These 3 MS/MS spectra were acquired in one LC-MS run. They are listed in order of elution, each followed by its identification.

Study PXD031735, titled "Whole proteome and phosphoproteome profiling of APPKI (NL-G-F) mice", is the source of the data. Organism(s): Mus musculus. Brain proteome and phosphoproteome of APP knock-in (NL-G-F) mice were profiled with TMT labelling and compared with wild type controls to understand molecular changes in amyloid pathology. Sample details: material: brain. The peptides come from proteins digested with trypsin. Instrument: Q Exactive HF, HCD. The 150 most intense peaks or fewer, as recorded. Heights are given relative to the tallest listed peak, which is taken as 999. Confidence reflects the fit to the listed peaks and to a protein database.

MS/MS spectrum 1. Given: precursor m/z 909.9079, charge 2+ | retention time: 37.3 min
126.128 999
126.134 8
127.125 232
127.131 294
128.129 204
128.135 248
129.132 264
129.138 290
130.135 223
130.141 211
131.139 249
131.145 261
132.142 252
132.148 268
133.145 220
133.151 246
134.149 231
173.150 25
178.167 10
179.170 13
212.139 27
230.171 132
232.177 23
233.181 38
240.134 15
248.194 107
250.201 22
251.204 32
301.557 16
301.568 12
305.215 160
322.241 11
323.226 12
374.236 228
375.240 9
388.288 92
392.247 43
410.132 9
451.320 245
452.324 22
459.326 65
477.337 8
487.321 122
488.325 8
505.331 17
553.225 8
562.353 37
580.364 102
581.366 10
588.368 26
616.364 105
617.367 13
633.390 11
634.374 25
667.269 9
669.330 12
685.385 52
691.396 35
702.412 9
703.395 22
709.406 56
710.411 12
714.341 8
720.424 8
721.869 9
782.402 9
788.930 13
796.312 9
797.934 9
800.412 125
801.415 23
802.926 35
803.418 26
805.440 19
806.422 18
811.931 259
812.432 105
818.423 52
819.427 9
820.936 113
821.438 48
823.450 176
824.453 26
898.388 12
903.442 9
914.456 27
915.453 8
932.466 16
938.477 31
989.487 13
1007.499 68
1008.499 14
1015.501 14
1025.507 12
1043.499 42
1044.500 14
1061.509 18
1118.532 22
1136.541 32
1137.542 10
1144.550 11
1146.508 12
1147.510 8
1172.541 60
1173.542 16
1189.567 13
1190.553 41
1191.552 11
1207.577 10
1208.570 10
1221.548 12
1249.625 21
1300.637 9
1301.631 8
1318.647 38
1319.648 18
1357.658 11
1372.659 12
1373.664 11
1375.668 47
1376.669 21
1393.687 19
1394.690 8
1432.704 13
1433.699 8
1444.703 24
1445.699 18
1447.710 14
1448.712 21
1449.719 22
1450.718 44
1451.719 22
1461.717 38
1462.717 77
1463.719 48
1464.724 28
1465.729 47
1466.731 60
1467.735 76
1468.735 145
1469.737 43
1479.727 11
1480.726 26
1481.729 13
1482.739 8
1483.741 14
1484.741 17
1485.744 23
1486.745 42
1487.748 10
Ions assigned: 451.320 (y1 +K(+304.21)), 580.364 (y2 +E), 709.406 (y3 +E), 823.450 (y4 +N), 938.477 (y5 +D), 714.341 (b3 +(+304.21)-S(+79.97)LE), 562.353 (y2-18), 691.396 (y3-18), 805.440 (y4-18), 806.422 (y4-17), 1007.499 (y6-98), 1136.541 (y7-98), 1249.625 (y8-98), 487.321 (b2-98), 616.364 (b3-98), 898.388 (b5-98), 410.132 (int(LES(+79.97))), 305.215 (cleaved tag), 126.128 (reporter), 126.134 (reporter), 127.125 (reporter), 127.131 (reporter), 128.129 (reporter), 128.135 (reporter), 129.132 (reporter), 129.138 (reporter), 130.135 (reporter), 130.141 (reporter), 131.139 (reporter), 131.145 (reporter), 132.142 (reporter), 132.148 (reporter), 133.145 (reporter), 133.151 (reporter), 134.149 (reporter), 452.324 (y1+i), 488.325 (b2-98+i), 581.366 (y2+i), 617.367 (b3-98+i), 710.411 (y3+i), 824.453 (y4+i), 1008.499 (y6-98+i), 1137.542 (y7-98+i)
Top hit: (+304.21)-S(+79.97)LES(+79.97)DNEEK(+304.21)
ID confidence: 99%
Calculated mass: 1817.7983 Da; Cleavages seen: 6 of 8; Measured neutral mass: 1817.801 Da; Stretches of unproven order: S1-E3

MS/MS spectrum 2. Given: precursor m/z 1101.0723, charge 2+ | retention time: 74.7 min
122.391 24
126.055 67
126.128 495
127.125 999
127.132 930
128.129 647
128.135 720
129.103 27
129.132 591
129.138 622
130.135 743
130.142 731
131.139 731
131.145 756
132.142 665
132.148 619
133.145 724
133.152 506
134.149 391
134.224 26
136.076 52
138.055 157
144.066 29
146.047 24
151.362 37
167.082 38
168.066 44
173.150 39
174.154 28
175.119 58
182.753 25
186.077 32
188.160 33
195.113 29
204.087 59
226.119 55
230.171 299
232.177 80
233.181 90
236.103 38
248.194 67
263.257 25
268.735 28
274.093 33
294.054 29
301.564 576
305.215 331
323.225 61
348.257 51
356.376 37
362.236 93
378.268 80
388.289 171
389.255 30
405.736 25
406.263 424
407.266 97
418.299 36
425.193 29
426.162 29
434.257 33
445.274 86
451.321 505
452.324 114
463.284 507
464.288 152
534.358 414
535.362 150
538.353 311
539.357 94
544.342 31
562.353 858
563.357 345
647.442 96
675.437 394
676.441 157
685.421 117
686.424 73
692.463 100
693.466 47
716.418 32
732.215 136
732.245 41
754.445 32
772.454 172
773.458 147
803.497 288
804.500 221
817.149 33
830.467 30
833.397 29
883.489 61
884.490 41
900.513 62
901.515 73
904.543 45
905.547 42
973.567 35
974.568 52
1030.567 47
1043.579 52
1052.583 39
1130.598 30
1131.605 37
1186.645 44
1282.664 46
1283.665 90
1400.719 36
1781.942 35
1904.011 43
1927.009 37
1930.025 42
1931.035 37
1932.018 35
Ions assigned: 451.321 (y1 +K(+304.21)), 538.353 (y2 +S), 685.421 (y3 +F), 772.454 (y4 +S), 900.513 (y5 +Q), 1130.598 (y7 +TE), 406.263 (b1 +(+304.21)-T), 463.284 (b2 +G), 562.353 (b3 +V), 675.437 (b4 +I), 803.497 (b5 +Q), 904.543 (b6 +T), 754.445 (y4-18), 883.489 (y5-17), 445.274 (b2-18), 544.342 (b3-18), 973.567 (b7-98), 378.268 (a1), 534.358 (a3), 647.442 (a4), 305.215 (cleaved tag), 126.128 (reporter), 127.125 (reporter), 127.132 (reporter), 128.129 (reporter), 128.135 (reporter), 129.132 (reporter), 129.138 (reporter), 130.135 (reporter), 130.142 (reporter), 131.139 (reporter), 131.145 (reporter), 132.142 (reporter), 132.148 (reporter), 133.145 (reporter), 133.152 (reporter), 134.149 (reporter), 407.266 (b1+i), 452.324 (y1+i), 464.288 (b2+i), 535.362 (a3+i), 539.357 (y2+i), 563.357 (b3+i), 676.441 (b4+i), 686.424 (y3+i), 773.458 (y4+i), 804.500 (b5+i), 884.490 (y5-17+i), 905.547 (b6+i), 1131.605 (y7+i)
Top hit: (+304.21)-TGVIQTS(+79.97)TEQSFSK(+304.21)
ID confidence: 95%
Calculated mass: 2200.1274 Da; Cleavages seen: 12 of 13; Measured neutral mass: 2200.130 Da; Stretches of unproven order: T8-E9

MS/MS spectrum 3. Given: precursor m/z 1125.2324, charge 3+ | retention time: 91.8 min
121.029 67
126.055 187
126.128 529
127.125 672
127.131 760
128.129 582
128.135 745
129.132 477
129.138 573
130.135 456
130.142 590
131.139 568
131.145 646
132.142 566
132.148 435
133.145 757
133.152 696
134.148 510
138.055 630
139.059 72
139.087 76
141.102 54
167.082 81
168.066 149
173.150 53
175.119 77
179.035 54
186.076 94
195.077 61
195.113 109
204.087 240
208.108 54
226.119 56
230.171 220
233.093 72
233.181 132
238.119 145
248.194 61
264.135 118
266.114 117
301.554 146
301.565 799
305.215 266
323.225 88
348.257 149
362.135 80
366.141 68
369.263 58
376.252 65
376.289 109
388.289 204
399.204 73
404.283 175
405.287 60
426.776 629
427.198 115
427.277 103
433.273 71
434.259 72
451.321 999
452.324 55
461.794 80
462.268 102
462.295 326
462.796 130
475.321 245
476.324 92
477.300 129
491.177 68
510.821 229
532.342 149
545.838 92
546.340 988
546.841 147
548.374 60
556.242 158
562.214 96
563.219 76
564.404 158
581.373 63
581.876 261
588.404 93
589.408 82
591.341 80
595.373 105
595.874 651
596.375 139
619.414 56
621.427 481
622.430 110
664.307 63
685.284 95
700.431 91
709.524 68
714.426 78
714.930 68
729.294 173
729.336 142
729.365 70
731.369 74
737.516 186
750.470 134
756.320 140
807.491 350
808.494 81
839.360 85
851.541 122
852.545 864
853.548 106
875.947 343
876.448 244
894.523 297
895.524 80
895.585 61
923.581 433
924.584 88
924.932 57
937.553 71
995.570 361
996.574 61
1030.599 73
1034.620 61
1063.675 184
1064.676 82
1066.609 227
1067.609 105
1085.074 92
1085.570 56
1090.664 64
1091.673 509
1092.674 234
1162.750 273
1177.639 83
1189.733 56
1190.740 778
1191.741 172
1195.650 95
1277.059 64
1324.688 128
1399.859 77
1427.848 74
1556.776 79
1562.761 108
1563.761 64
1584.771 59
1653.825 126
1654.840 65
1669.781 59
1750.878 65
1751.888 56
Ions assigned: 451.321 (y1 +K(+304.21)), 564.404 (y2 +L), 621.427 (y3 +G), 750.470 (y4 +E), 807.491 (y5 +G), 894.523 (y6 +S), 995.570 (y7 +T), 1066.609 (y8 +A), 1195.650 (y9 +E), 1324.688 (y10 +E), 924.932 (y14^2), 737.516 (b1 +(+304.21)-K(+304.21)), 369.263 (b1^2), 852.545 (b2 +D), 426.776 (b2^2), 923.581 (b3 +A), 462.295 (b3^2), 510.821 (b4^2 +P), 1091.673 (b5 +A), 546.340 (b5^2), 1190.740 (b6 +V), 595.874 (b6^2), 1177.639 (y9-18), 1556.776 (y12-98), 1653.825 (y13-98), 1750.878 (y14-98), 875.947 (y14-98^2), 1427.848 (b9-98), 714.426 (b9-98^2), 709.524 (a1), 895.585 (a3), 1063.675 (a5), 1162.750 (a6), 195.113 (int(PP)), 305.215 (cleaved tag), 126.128 (reporter), 127.125 (reporter), 127.131 (reporter), 128.129 (reporter), 128.135 (reporter), 129.132 (reporter), 129.138 (reporter), 130.135 (reporter), 130.142 (reporter), 131.139 (reporter), 131.145 (reporter), 132.142 (reporter), 132.148 (reporter), 133.145 (reporter), 133.152 (reporter), 134.148 (reporter), 427.277 (b2^2+i), 452.324 (y1+i), 462.796 (b3^2+i), 546.841 (b5^2+i), 596.375 (b6^2+i), 622.430 (y3+i), 714.930 (b9-98^2+i), 808.494 (y5+i), 853.548 (b2+i), 876.448 (y14-98^2+i), 895.524 (y6+i), 924.584 (b3+i), 996.574 (y7+i), 1064.676 (a5+i), 1067.609 (y8+i), 1092.674 (b5+i), 1191.741 (b6+i), 1654.840 (y13-98+i), 1751.888 (y14-98+i)
Top hit: (+304.21)-K(+304.21)DAPAVPS(+79.97)APPS(+79.97)YEEATSGEGLK(+304.21)
ID confidence: 99%
Calculated mass: 3372.6713 Da; Cleavages seen: 17 of 22; Measured neutral mass: 3372.675 Da; Stretches of unproven order: P7-A9, P10-Y13